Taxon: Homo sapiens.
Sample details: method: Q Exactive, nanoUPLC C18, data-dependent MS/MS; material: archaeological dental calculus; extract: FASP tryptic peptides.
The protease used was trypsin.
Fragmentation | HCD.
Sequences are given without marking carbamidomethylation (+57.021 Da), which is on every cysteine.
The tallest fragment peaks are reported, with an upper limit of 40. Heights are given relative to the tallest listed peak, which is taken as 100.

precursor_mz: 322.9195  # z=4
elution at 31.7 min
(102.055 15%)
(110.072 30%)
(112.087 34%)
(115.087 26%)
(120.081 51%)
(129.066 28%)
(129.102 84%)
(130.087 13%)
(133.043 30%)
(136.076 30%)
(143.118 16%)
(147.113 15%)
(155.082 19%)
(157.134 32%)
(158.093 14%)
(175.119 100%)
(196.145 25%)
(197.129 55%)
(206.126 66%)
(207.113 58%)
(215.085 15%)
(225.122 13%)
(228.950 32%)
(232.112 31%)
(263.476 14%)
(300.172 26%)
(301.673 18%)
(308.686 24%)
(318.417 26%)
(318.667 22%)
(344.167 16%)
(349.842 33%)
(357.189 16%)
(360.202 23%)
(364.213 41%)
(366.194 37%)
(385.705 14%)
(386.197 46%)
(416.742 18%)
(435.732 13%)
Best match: QICVGDRRER 0.95
Formula: C50H89N21O17S
Calculated mass: 1287.6466 Da
Explained intensity: 40%
Cleavages seen: 4 of 9
Protein: Cathepsin G (CTSG, P08311)
Protein positions: 184-193
Precursor neutral mass: 1287.649 Da
Assignments:
Imm-E	102.055
Imm-R-NH3	112.087
Imm-C(cam)	133.043
y1-NH3	158.093
y1	175.119
y4^3+	206.126
b2-NH3	225.122
y6^3+	263.476
y4-NH3^2+	300.172
y4^2+	308.686
prec-H2O^4+	318.417
prec-H2O^4+ isotope	318.667
y8^3+	349.842
y6-H2O^2+	385.705
y6-NH3^2+	386.197
y7-NH3^2+	435.732